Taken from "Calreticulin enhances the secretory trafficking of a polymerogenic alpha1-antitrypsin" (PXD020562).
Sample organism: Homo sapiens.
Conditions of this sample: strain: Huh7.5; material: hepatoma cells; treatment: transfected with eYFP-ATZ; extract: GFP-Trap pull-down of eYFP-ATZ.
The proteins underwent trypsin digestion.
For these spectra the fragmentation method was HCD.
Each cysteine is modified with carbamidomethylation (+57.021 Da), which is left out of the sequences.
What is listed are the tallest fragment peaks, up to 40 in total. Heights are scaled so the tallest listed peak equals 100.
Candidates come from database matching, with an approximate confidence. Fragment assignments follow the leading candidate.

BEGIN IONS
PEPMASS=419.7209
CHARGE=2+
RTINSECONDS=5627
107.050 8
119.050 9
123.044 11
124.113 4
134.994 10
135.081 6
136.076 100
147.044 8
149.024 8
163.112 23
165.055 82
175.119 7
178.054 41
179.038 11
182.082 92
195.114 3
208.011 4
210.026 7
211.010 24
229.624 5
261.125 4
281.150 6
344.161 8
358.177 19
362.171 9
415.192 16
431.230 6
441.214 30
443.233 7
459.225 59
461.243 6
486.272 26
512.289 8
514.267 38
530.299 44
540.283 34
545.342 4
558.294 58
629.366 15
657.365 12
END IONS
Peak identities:
* 182.082 = y1
* 281.150 = y2
* 195.114 = b2
* 358.177 = b3
* 459.225 = b4
* 558.294 = b5
* 657.365 = b6
* 441.214 = b4-H2O
* 540.283 = b5-H2O
* 431.230 = a4
* 530.299 = a5
* 629.366 = a6
* 261.125 = int PY
* 344.161 = int PYT-H2O
* 362.171 = int PYT
* 461.243 = int PYTV
* 136.076 = Imm-Y
ID: PPYTVVY
Probability correct: 0.98
Modified residues: none
Theoretical neutral mass: 837.4273 Da
Mass error: -0.0 ppm
Matched intensity: 58%
Taxon: Homo sapiens
Measured neutral mass: 837.427 Da
Termini: one end was not made by the enzyme
Order taken from the database: none